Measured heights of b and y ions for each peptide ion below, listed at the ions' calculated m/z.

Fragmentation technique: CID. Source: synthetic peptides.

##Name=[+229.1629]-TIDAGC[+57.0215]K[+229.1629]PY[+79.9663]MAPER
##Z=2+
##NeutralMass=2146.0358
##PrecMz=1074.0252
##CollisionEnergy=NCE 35
# Mass | RA | Ion
331.22 | 60 | b(1)
401.21 | 120 | y(3)
444.30 | 60 | b(2)
472.25 | 60 | y(4)
559.33 | 999 | b(3)
602.84 | 30 | b(7)++
603.29 | 60 | y(5)
630.37 | 100 | b(4)
650.82 | 20 | y(8)++
651.37 | 20 | b(8)++
687.39 | 80 | b(5)
730.84 | 10 | y(9)++
759.35 | 50 | y(10)++
772.88 | 40 | b(9)++
794.86 | 539 | y(11)++
838.40 | 30 | b(10)++
846.32 | 80 | y(6)
847.42 | 110 | b(6)
852.38 | 70 | y(12)++
873.92 | 100 | b(11)++
908.92 | 70 | y(13)++
922.45 | 20 | b(12)++
943.37 | 719 | y(7)
986.97 | 150 | b(13)++
1204.68 | 500 | b(7)
1300.63 | 120 | y(8)
1301.73 | 40 | b(8)
1460.66 | 30 | y(9)
1517.68 | 100 | y(10)
1544.76 | 10 | b(9)
1588.72 | 549 | y(11)
1675.80 | 30 | b(10)
1703.75 | 50 | y(12)
1746.84 | 110 | b(11)
1816.83 | 20 | y(13)
1972.93 | 80 | b(13)

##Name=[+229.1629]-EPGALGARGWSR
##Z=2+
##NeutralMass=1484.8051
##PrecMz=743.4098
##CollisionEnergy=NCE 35
# Mass | RA | Ion
359.21 | 240 | b(1)
451.75 | 40 | y(8)++
487.27 | 10 | y(9)++
491.29 | 30 | b(8)++
505.25 | 70 | y(4)
515.78 | 230 | y(10)++
564.31 | 999 | y(11)++
584.32 | 40 | b(4)
612.84 | 30 | b(10)++
656.35 | 719 | b(11)++
697.41 | 40 | b(5)
754.43 | 10 | b(6)
789.41 | 30 | y(7)
825.47 | 20 | b(7)
902.50 | 20 | y(8)
981.57 | 40 | b(8)
1127.61 | 170 | y(11)
1311.70 | 40 | b(11)

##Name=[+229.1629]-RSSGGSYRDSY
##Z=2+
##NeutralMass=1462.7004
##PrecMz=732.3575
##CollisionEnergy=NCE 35
# Mass | RA | Ion
386.27 | 70 | b(1)
473.30 | 10 | b(2)
540.79 | 250 | b(8)++
598.30 | 999 | b(9)++
617.36 | 10 | b(4)
674.38 | 10 | b(5)
703.30 | 220 | y(5)
904.38 | 10 | y(8)
924.47 | 10 | b(7)
991.41 | 10 | y(9)
1078.44 | 50 | y(10)
1080.57 | 60 | b(8)

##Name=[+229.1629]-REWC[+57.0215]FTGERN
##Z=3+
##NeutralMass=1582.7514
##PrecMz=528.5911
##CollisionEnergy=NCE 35
# Mass | RA | Ion
258.16 | 100 | b(2)++
289.16 | 100 | y(2)
351.20 | 100 | b(3)++
386.27 | 50 | b(1)
431.22 | 100 | b(4)++
475.23 | 350 | y(4)
504.75 | 100 | b(5)++
515.31 | 100 | b(2)
555.27 | 150 | b(6)++
576.27 | 200 | y(5)
583.78 | 200 | b(7)++
648.31 | 999 | b(8)++
723.34 | 150 | y(6)
726.36 | 100 | b(9)++

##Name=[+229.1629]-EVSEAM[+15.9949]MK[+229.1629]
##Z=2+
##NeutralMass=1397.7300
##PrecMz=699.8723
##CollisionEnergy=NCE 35
# Mass | RA | Ion
359.21 | 764 | b(1)
376.28 | 470 | y(1)
427.72 | 118 | y(5)++
458.28 | 411 | b(2)
507.32 | 353 | y(2)
545.31 | 235 | b(3)
654.35 | 470 | y(3)
674.36 | 999 | b(4)
725.39 | 705 | y(4)
745.39 | 353 | b(5)
854.43 | 176 | y(5)
892.43 | 294 | b(6)
941.46 | 588 | y(6)
1023.47 | 118 | b(7)
1040.53 | 529 | y(7)

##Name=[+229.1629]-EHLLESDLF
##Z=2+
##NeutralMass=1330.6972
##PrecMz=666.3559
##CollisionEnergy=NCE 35
# Mass | RA | Ion
279.17 | 10 | y(2)
361.72 | 10 | b(4)++
426.24 | 70 | b(5)++
469.76 | 30 | b(6)++
496.27 | 20 | b(2)
527.27 | 999 | b(7)++
583.82 | 230 | b(8)++
609.36 | 40 | b(3)
610.27 | 20 | y(5)
722.44 | 60 | b(4)
723.36 | 20 | y(6)
851.48 | 60 | b(5)
1053.54 | 40 | b(7)

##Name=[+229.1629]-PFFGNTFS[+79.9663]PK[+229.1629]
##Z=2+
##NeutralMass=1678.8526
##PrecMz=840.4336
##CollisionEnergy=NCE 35
# Mass | RA | Ion
376.28 | 130 | y(1)
473.33 | 999 | y(2)
474.29 | 230 | b(2)
603.79 | 20 | y(8)++
621.36 | 60 | b(3)
640.33 | 30 | y(3)
677.33 | 10 | y(9)++
678.38 | 50 | b(4)
787.40 | 50 | y(4)
888.44 | 20 | y(5)
893.47 | 50 | b(6)
1002.49 | 20 | y(6)
1040.54 | 60 | b(7)
1059.51 | 40 | y(7)
1206.58 | 50 | y(8)
1207.54 | 30 | b(8)
1304.59 | 10 | b(9)
1353.64 | 20 | y(9)

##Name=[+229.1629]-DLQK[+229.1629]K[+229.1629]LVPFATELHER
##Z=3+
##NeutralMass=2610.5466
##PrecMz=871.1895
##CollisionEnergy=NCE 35
# Mass | RA | Ion
345.20 | 40 | b(1)
458.28 | 20 | b(2)
472.30 | 20 | b(4)++
554.30 | 90 | y(4)
586.34 | 40 | b(3)
650.93 | 160 | b(5)++
683.35 | 10 | y(5)
707.47 | 579 | b(6)++
757.01 | 999 | b(7)++
784.39 | 30 | y(6)
805.53 | 20 | b(8)++
834.99 | 30 | y(12)++
855.43 | 40 | y(7)
879.07 | 10 | b(9)++
914.59 | 30 | b(10)++
943.60 | 30 | b(4)
965.11 | 10 | b(11)++
1002.50 | 30 | y(8)
1013.61 | 40 | y(13)++
1029.63 | 90 | b(12)++
1077.64 | 30 | y(14)++
1086.17 | 50 | b(13)++
1099.55 | 709 | y(9)
1134.19 | 130 | y(15)++
1154.70 | 30 | b(14)++
1198.62 | 150 | y(10)
1219.22 | 100 | b(15)++
1311.71 | 40 | y(11)
1413.94 | 10 | b(6)
1513.01 | 40 | b(7)